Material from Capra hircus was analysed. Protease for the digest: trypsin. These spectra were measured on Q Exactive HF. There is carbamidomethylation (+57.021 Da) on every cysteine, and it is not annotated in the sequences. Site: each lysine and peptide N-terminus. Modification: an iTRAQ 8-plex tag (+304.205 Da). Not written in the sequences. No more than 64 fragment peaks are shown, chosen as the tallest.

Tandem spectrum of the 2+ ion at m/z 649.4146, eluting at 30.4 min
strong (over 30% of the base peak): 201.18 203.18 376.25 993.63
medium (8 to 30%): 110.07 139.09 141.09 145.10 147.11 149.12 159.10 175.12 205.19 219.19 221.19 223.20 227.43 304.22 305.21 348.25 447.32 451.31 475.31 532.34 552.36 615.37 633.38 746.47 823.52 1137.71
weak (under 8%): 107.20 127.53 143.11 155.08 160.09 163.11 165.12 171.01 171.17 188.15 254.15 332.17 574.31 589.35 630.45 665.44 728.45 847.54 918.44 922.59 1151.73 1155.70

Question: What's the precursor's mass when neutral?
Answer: Computed: 1296.815 Da. Method: (m/z − 1.00728) × 2.

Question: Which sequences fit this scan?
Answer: AVGTITK (prob. 98%)

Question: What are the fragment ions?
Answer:
- cleaved tag, 305.21
- a1, 348.25
- b1, 376.25
- a2, 447.32
- y1, 451.31
- b2, 475.31
- b3, 532.34
- y2, 552.36
- b4-H2O, 615.37
- b4, 633.38
- y3, 665.44
- b5, 746.47
- y5, 823.52
- y6, 922.59